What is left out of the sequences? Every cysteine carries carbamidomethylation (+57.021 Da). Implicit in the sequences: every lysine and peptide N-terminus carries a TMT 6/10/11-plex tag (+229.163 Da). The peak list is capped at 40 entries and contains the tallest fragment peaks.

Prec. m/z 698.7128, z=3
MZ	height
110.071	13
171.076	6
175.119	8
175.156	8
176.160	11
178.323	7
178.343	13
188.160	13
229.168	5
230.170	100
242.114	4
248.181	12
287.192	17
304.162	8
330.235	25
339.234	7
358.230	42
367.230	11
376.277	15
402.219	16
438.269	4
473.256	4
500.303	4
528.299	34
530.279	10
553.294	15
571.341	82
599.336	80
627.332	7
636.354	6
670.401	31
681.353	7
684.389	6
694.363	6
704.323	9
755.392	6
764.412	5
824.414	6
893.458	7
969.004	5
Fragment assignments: y1 = 376.277; y3 = 636.354; y4 = 764.412; y5 = 893.458; b1 = 367.230; b2 = 438.269; b3 = 553.294; b4 = 681.353; a1 = 339.234; imm H = 110.071; cleaved tag = 230.170
Peptide: HADQYKEQMEK, probability 90%
Molecular formula: C83[13C]12H151N20[15N]3O27S | Monoisotopic mass: 2093.1184 Da | Error: -0.9 ppm | Intensity explained: 28% | Backbone bonds with an ion: 8 of 10 | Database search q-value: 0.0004 | Taxon: Homo sapiens | Observed mass: 2093.117 Da | Residues the ladder does not order: Y5-K6, M9-E10

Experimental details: organism=Homo sapiens. Sample details: material: lower extremity artery. Enzyme: trypsin. Instrument = TripleTOF 5600; fragmentation = HCD.